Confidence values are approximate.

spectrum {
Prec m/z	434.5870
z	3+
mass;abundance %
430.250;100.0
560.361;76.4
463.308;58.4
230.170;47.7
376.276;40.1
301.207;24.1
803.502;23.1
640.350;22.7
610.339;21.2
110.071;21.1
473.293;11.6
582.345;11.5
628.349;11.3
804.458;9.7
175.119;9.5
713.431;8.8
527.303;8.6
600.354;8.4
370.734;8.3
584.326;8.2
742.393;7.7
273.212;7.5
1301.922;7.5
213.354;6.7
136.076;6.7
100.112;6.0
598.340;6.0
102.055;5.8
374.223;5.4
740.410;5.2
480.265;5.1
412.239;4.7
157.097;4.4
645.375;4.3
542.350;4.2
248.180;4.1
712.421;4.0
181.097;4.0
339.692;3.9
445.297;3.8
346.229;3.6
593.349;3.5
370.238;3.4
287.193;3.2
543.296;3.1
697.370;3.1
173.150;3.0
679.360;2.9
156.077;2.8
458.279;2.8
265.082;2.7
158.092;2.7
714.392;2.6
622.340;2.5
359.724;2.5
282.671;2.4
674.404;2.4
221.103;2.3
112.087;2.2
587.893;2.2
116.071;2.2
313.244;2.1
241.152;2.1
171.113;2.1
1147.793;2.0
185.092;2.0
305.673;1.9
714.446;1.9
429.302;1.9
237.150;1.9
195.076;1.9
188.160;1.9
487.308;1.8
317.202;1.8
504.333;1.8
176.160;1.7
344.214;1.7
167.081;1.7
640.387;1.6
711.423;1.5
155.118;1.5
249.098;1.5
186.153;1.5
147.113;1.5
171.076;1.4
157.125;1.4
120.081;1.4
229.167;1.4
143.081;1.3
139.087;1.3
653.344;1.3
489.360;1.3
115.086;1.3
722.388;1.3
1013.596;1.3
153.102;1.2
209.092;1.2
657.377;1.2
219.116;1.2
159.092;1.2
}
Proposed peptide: (tmt)-AEPTNPSK(tmt)
Confidence in the match: confident
Modifications: a TMT 6/10/11-plex tag on the N-terminus and a TMT 6/10/11-plex tag on K8
Molecular formula: C51[13C]8H98N12[15N]2O18
Theoretical neutral mass: 1300.7393 Da
Matched intensity: 58%
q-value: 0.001
From protein: Apoptosis-associated speck-like protein containing a CARD (PYCARD, Q9ULZ3)
Protein positions: 151-158
Species: Homo sapiens
Measured neutral mass: 1300.739 Da
Peaks accounted for: imm E at 102.055; internal-PS-28 at 157.097; internal-PS-18 at 167.081; internal-PS at 185.092; tag ion at 230.170; a1 at 273.212; b1 at 301.207; y1 at 376.276; b2-18 at 412.239; b2 at 430.250; y2-18 at 445.297; y2 at 463.308; b3 at 527.303; y3-18 at 542.350; y3 at 560.361; a4 at 600.354; b4-18 at 610.339; b4 at 628.349; y4-17 at 657.377; y4 at 674.404; b5 at 742.393

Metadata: Sample origin: Homo sapiens. Recorded for this sample: material: esophageal biopsy; multiplexed: Barrett's esophagus, paired adjacent normal and non-Barrett's control biopsies. The protein sample was treated with trypsin for digestion. The mass spectrometer was Q Exactive HF-X. Fragment m/z values are singly charged equivalents where a charge could be assigned, and as recorded otherwise.